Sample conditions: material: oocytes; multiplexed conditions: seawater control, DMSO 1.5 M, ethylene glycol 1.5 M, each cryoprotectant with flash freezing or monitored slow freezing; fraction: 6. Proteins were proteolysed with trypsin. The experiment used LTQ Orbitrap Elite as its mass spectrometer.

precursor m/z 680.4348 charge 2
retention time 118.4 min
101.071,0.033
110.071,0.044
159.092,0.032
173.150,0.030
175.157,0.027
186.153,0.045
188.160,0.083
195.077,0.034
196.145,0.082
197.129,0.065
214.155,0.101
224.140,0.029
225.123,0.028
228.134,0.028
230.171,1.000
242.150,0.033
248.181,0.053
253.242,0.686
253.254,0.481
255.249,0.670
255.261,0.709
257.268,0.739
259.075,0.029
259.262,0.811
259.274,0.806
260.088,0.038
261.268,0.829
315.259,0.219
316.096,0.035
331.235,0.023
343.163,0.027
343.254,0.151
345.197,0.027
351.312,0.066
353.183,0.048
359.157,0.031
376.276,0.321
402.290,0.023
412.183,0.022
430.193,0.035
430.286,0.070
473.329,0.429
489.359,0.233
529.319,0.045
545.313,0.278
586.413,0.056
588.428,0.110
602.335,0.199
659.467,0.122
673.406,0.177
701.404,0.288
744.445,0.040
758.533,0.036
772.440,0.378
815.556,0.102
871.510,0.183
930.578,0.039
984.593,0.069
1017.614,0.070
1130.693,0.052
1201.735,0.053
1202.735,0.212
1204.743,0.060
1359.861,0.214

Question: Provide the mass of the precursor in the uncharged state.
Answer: Using (m/z − 1.00728) × 2, the mass is 1358.855 Da.

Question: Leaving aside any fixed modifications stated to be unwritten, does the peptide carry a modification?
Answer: Yes. To be listed: a TMT 6/10/11-plex tag on the N-terminus, deamidation on N3 and a TMT 6/10/11-plex tag on K9.

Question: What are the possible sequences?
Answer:
* [TMT6plex]-LSN[Deamidated]GVAVLK[TMT6plex], 99%

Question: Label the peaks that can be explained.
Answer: 228.134 internal GVA; 230.171 tag ion; 260.088 internal SN[Deamidated]G; 315.259 a1+; 343.163 internal N[Deamidated]GVA; 343.254 b1+; 359.157 internal SN[Deamidated]GV; 376.276 y1+; 402.290 a2+; 430.286 b2+; 489.359 y2+; 545.313 b3+; 588.428 y3+; 602.335 b4+; 659.467 y4+; 673.406 a5+; 701.404 b5+; 744.445 a6+; 758.533 y5+; 772.440 b6+; 815.556 y6+; 871.510 b7+; 930.578 y7+; 984.593 b8+; 1017.614 y8+; 1359.861 prec+

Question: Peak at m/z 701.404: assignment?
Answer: At m/z 701.404: b5+, corresponding to the first 5 residues (LSNGV), charge 1+.

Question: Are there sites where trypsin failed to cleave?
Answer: Count: 0.